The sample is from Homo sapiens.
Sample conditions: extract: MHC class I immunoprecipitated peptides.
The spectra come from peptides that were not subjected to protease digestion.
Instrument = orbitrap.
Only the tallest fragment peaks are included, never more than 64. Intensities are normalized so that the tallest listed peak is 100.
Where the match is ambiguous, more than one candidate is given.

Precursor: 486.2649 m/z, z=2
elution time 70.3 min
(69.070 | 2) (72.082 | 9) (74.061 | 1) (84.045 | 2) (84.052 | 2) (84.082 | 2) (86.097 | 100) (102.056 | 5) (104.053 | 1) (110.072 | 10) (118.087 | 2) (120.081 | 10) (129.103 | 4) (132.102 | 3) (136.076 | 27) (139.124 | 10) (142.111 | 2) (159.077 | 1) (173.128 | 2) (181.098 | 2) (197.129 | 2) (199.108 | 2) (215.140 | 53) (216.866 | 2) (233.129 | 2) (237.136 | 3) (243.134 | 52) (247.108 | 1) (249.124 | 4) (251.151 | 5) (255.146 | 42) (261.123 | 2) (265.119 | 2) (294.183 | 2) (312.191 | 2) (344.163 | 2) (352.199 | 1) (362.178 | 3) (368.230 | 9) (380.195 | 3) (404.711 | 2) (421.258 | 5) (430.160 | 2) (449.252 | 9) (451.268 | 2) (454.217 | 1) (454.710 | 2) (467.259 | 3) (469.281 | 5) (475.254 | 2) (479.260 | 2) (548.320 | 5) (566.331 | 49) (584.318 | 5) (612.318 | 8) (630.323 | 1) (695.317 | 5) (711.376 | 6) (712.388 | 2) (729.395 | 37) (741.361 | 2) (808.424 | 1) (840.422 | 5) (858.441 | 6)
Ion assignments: 118.087 is y1, 255.146 is y2, 368.230 is y3, 469.281 is y4, 566.331 is y5, 729.395 is y6, 858.441 is y7, 243.134 is b2, 237.136 is y2-H2O, 451.268 is y4-H2O, 548.320 is y5-H2O, 840.422 is y7-H2O, 215.140 is a2, 181.098 is int(PT-H2O), 199.108 is int(PT), 233.129 is int(YP-CO), 251.151 is int(LH), 261.123 is int(YP), 294.183 is int(PTL-H2O), 312.191 is int(PTL), 352.199 is int(TLH), 449.252 is int(PTLH), 475.254 is int(YPTL), 72.082 is imm(V), 74.061 is imm(T), 84.045 is imm(E-H2O), 86.097 is imm(L/I), 102.056 is imm(E), 110.072 is imm(H), 136.076 is imm(Y)
Interpretation: IEYPTLHV - high, 99%
Elemental formula: C46H70N10O13; Theoretical neutral mass: 970.5124 Da; Mass error: +2.9 ppm; Matched intensity: 81%; Backbone bonds with an ion: 7 of 7; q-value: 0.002; Protein's organism: Homo sapiens; Order not shown by the fragments: none